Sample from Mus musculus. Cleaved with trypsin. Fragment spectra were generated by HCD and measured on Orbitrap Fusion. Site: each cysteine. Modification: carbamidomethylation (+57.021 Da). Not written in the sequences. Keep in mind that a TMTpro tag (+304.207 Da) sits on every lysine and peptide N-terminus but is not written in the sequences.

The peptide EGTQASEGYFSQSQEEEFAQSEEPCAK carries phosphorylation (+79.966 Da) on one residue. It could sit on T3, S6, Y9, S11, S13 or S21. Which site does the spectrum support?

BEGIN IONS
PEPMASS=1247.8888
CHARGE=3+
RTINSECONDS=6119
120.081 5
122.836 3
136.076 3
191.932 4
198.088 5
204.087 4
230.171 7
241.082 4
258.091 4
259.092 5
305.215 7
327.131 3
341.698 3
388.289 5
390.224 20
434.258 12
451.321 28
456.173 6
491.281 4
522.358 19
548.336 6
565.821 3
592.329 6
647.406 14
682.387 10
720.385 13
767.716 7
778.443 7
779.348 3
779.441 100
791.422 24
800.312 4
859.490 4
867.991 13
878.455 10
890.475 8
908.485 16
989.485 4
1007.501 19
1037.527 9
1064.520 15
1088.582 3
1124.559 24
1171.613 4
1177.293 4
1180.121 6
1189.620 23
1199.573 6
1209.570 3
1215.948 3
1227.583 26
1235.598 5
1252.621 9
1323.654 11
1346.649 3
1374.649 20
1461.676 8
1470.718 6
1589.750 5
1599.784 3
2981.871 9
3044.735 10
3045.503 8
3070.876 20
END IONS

EGTQASEGYFSQS[+79.9663]QEEEFAQSEEPCAK, with S13 as the site. S13 fits b(11) at 1461.676 and b(12) at 1589.750; the alternative, S11, fails to. b(9) at 1227.583, b(10) at 1374.649 and b(11) at 1461.676 will fit S13 but will not fit Y9. The signal assigned to b(7) at 1007.501, b(9) at 1227.583 and b(10) at 1374.649 is compatible with S13 and not with S6.

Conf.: 98%
Peak assignments:
779.441  y(4)
451.321  y(1)
1227.583  b(9)
791.422  b(5)
1124.559  y(7)
390.224  y(4)^2
1374.649  b(10)
522.358  y(2)
1007.501  b(7)
908.485  y(5)
1064.520  b(8)
720.385  b(4)
434.258  b(1)
1323.654  y(9)
878.455  b(6)
682.387  y(3)
1037.527  y(6)
1252.621  y(8)
890.475  y(5)-H2O
1461.676  b(11)
305.215  tag ion
592.329  b(3)
1470.718  y(10)
120.081  F immonium
1235.598  y(8)-NH3
259.092  int EE
1589.750  b(12)
989.485  b(7)-H2O
491.281  b(2)
241.082  int EE-H2O
258.091  int PC
341.698  y(3)^2
1209.570  b(9)-H2O
136.076  Y immonium
1346.649  a(10)